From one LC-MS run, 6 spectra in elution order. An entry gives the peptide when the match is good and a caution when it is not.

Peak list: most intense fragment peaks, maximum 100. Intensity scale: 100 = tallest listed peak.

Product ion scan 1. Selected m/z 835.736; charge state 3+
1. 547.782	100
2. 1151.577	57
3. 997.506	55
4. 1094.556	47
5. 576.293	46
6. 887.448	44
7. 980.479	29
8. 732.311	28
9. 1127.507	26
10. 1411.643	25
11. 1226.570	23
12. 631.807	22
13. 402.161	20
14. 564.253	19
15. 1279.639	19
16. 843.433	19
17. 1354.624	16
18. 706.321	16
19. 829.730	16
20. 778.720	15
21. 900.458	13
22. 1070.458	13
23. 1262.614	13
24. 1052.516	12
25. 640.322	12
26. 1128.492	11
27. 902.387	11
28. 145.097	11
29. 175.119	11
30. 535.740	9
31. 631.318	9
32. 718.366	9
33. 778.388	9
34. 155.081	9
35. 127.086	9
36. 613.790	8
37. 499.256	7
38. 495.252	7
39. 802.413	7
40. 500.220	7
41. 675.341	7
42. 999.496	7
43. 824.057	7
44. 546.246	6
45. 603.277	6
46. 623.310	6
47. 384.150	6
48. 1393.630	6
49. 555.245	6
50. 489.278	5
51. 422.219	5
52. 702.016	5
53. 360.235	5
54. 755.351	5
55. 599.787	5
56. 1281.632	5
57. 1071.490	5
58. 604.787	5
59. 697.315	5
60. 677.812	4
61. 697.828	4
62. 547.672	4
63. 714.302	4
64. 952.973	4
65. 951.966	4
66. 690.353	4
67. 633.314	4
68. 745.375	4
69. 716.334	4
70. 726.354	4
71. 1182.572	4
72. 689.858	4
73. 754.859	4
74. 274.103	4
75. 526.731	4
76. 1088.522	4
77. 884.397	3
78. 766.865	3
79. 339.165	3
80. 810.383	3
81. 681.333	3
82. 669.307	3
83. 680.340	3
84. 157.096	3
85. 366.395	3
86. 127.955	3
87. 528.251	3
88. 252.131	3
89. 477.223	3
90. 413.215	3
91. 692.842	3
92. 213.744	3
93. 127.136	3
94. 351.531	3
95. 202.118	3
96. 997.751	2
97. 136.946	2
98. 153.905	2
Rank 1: no reliable match
Measured neutral mass: 2504.186 Da

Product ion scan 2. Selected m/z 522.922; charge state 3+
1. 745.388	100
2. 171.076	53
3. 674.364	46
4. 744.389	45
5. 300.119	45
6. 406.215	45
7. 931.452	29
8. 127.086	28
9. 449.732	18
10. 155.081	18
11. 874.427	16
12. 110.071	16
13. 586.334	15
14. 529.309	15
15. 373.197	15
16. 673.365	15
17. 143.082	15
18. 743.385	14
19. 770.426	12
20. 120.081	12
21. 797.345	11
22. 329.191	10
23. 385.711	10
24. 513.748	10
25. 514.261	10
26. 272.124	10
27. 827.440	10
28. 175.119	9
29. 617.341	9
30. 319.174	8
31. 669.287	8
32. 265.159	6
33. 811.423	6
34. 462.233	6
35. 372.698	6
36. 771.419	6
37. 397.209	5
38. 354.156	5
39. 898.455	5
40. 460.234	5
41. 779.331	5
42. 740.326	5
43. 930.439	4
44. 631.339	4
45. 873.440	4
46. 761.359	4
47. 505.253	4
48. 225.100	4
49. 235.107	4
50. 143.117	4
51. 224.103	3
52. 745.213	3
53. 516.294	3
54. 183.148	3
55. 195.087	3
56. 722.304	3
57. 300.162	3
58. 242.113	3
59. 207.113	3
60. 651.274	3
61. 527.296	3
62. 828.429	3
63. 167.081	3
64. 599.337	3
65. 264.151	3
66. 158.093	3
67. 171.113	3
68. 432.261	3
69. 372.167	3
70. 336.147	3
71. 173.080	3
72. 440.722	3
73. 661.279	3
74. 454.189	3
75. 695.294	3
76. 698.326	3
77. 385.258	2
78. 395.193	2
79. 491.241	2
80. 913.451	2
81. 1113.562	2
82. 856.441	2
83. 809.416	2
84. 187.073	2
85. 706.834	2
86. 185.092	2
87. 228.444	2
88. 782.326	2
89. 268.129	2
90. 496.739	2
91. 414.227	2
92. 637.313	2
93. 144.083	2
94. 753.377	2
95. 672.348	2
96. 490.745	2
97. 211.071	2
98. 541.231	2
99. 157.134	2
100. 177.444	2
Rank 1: GPP(ox)GESGAAGPSGPIGSR (confidence 70%)
Measured neutral mass: 1565.744 Da
Peak annotations:
mz,ion
300.12,internal-P(ox)GE
127.09,a2
449.73,y10(2+)
155.08,b2
586.33,y6
529.31,y5
673.37,y7
770.43,y8
797.35,b10
385.71,y8(2+)
827.44,y9
175.12,y1
319.17,y3
669.29,b8
265.16,y5(2+)
779.33,b10-18
740.33,b9
505.25,y12-17(2+)
224.10,internal-GPS-18
722.30,b9-18
242.11,internal-GPS
651.27,b8-18
158.09,y1-17
432.26,y4
454.19,b5
698.33,y16-17(2+)
1113.56,y13
809.42,y9-18
706.83,y16(2+)
268.13,b3
414.23,y9(2+)
753.38,y8-17
541.23,b6

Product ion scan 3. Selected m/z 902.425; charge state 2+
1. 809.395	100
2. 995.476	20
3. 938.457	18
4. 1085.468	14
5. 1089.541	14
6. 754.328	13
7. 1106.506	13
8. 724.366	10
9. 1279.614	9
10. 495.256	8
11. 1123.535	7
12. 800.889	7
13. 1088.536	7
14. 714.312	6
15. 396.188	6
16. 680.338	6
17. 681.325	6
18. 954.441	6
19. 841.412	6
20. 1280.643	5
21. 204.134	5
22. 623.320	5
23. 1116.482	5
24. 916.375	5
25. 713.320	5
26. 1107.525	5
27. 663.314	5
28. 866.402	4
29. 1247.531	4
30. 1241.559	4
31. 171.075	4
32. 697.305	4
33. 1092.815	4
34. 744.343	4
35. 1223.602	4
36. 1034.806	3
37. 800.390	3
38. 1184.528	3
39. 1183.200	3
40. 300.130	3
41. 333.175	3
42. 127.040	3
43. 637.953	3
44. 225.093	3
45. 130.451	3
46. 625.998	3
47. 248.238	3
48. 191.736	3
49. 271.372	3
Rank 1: GEP(ox)GPAGVQGPPGPAGEEGK (confidence 40%)
Measured neutral mass: 1802.835 Da
Peak annotations:
mz,ion
809.40,b9
995.48,y11
938.46,y10
1106.51,y12-17
724.37,y16(2+)
1279.61,y14
495.26,internal-P(ox)GPAGV
1123.54,y12
800.89,y18-17(2+)
396.19,internal-P(ox)GPAG
681.33,b8
841.41,y9
204.13,y2
663.31,b8-18
866.40,b10
171.08,internal-P(ox)G
744.34,y8
800.39,y18-18(2+)
333.18,y3

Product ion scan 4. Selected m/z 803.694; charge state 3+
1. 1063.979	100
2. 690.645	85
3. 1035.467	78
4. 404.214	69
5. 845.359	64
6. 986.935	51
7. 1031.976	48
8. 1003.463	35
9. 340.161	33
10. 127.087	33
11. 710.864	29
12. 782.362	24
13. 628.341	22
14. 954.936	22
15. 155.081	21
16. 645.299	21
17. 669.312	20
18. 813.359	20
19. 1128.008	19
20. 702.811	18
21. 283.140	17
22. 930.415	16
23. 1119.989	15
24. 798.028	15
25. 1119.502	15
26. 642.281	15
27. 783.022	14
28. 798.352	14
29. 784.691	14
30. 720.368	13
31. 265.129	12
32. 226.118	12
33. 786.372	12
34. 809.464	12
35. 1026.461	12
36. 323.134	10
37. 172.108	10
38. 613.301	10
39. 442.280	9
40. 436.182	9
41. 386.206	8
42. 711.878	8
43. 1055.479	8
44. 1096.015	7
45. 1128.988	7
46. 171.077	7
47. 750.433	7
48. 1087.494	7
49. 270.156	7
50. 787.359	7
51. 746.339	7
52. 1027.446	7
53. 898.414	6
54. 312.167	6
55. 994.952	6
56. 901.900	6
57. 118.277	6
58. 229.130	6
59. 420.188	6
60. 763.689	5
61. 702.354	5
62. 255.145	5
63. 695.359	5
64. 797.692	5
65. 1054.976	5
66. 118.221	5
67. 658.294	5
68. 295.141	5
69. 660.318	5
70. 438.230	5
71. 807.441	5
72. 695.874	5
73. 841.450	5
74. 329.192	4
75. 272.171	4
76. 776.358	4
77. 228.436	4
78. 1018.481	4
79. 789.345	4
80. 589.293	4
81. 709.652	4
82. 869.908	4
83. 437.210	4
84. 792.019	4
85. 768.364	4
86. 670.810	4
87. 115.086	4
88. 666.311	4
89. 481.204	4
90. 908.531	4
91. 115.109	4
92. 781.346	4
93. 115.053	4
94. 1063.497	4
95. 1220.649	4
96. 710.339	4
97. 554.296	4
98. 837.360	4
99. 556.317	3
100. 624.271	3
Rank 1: GPQGPP(ox)GLP(ox)GDDGM(ox)RGEDGEIGPR (confidence 75%)
Measured neutral mass: 2408.060 Da
Peak annotations:
mz,ion
1063.98,y21(2+)
1035.47,y20(2+)
845.36,y16(2+)
986.94,y19(2+)
1031.98,y21-64(2+)
1003.46,y20-64(2+)
340.16,b4
127.09,a2
782.36,parent-64(3+)
628.34,y6
954.94,y19-64(2+)
155.08,b2
645.30,y12(2+)
813.36,y16-64(2+)
1128.01,y22(2+)
702.81,y13(2+)
283.14,b3
930.42,y18(2+)
798.03,parent-17(3+)
784.69,y23(3+)
720.37,b8
265.13,b3-18
226.12,internal-PQ
1026.46,y20-18(2+)
323.13,b4-17
613.30,y12-64(2+)
442.28,y4
1055.48,y21-18(2+) 13C
171.08,internal-P(ox)G
898.41,y18-64(2+)
312.17,y3-17
901.90,y17(2+)
420.19,b5-17
702.35,b8-18
255.15,a3
797.69,parent-18(3+)
1054.98,y21-18(2+)
329.19,y3
272.17,y2
709.65,y21(3+)
869.91,y17-64(2+)
437.21,b5
670.81,y13-64(2+)
554.30,y5-17

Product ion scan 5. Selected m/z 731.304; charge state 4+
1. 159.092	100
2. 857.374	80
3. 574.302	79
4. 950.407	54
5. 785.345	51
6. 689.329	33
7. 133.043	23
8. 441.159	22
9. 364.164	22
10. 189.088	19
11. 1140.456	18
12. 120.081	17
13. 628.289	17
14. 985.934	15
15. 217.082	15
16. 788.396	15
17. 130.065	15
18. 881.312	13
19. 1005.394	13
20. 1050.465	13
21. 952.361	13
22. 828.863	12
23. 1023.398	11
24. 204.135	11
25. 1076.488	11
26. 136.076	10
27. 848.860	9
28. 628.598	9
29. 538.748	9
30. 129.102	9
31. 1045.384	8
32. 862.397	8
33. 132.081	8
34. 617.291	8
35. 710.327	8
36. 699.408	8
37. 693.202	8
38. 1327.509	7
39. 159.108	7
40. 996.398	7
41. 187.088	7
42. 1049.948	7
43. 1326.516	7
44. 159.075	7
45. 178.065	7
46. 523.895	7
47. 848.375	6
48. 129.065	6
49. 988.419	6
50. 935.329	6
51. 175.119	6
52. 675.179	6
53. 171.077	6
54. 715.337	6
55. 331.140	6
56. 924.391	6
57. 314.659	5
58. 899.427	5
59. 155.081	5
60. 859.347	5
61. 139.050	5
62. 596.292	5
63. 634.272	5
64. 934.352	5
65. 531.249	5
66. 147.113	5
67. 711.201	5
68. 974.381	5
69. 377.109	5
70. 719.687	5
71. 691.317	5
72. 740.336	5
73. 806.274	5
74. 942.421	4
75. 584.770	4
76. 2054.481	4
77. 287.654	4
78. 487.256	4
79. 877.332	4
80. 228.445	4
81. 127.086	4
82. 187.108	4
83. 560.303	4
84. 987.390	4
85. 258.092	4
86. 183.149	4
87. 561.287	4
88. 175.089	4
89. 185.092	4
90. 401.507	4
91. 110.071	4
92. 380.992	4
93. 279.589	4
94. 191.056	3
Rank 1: no peptide assigned
Measured neutral mass: 2921.187 Da

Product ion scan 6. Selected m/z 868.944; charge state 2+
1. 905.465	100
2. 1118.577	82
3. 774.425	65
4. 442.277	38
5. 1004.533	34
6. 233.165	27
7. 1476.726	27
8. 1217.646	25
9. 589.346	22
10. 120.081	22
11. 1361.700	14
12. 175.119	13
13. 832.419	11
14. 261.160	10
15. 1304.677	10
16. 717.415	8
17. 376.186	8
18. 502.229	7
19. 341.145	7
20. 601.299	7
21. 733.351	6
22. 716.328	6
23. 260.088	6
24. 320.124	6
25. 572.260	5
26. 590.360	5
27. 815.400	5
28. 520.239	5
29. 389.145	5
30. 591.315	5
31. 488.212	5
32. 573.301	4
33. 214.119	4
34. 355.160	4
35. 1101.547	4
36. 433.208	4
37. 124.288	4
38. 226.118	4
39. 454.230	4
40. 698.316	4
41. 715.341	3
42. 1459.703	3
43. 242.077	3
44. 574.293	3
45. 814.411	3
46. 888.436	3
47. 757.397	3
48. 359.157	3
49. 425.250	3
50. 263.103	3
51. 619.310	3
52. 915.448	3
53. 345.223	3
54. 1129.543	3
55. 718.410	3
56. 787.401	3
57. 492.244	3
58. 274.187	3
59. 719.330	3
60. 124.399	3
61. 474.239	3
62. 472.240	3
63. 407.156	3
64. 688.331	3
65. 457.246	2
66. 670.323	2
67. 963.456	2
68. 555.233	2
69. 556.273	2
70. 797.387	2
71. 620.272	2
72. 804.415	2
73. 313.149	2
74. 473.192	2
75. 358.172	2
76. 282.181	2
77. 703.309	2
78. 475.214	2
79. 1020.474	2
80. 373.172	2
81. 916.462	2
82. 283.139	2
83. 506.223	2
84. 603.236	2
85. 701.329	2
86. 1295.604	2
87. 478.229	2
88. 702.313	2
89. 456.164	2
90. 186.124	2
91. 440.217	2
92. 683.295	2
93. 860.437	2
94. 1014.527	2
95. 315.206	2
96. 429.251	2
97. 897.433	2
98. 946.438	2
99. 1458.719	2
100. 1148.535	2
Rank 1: LFDGSVNVMGQFPAVR (confidence 99%)
Share of listed intensity explained: 82%
Measured neutral mass: 1735.873 Da
Peak annotations:
mz,ion
905.47,y8
1118.58,y10
774.43,y7
442.28,y4
1004.53,y9
233.17,a2
1476.73,y14
1217.65,y11
589.35,y5
120.08,imm(F)
1361.70,y13
175.12,y1
832.42,b8
261.16,b2
1304.68,y12
376.19,b3
502.23,b5-18
601.30,b6-18
733.35,b7
716.33,b7-17
260.09,internal-DGS
320.12,internal-FDG
815.40,b8-17
520.24,b5
591.32,a6
214.12,internal-VN
1101.55,y10-17
433.21,b4
715.34,b7-18
1459.70,y14-17
242.08,internal-DGS-18
814.41,b8-18
888.44,y8-17
757.40,y7-17
359.16,internal-DGSV
425.25,y4-17
263.10,internal-FD
619.31,b6
345.22,y3
492.24,a5
274.19,y2
407.16,internal-FDGS
963.46,b9
358.17,b3-18
1020.47,b10
1295.60,b12
186.12,internal-VN-28
860.44,parent-17(2+)
946.44,b9-17
1458.72,y14-18
1148.54,b11

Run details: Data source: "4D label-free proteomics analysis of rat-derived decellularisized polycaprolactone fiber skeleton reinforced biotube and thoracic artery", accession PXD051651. The sample analysed here came from Rattus norvegicus. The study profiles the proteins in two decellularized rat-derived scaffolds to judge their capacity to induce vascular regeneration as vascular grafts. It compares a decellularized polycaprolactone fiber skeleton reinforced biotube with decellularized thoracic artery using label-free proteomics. Recorded for this sample: material: decellularized polycaprolactone fiber reinforced biotube. Proteins were cut into peptides with trypsin. Which instrument and fragmentation? Orbitrap Fusion and HCD.